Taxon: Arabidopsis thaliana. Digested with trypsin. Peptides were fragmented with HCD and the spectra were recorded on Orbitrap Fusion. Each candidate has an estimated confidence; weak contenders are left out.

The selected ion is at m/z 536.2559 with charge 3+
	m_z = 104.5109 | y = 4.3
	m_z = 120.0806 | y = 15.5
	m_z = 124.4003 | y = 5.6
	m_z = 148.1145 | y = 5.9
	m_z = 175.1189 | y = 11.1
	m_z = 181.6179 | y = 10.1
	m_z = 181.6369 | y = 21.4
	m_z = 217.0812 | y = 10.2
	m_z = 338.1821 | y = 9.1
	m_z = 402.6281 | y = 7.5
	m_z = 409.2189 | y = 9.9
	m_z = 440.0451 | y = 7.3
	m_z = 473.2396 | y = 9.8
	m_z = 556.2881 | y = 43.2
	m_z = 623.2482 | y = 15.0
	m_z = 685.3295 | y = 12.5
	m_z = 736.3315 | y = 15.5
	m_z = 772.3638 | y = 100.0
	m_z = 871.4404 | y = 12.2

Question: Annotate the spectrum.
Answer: 120.0806: immonium F | 175.1189: y1 | 217.0812: int(SE) | 338.1821: y2 | 409.2189: y3 | 556.2881: y4 | 623.2482: b5 | 685.3295: y5 | 736.3315: b6 | 772.3638: y6

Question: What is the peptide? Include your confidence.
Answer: {"FTMDQLVSEFAYR": "very strong, 99%"}

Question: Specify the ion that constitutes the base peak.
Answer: The peak at m/z 772.3638 is assigned to y6, which represents the last 6 residues (SEFAYR), charge 1+.

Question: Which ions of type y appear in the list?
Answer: y1, y2, y3, y4, y5 and y6.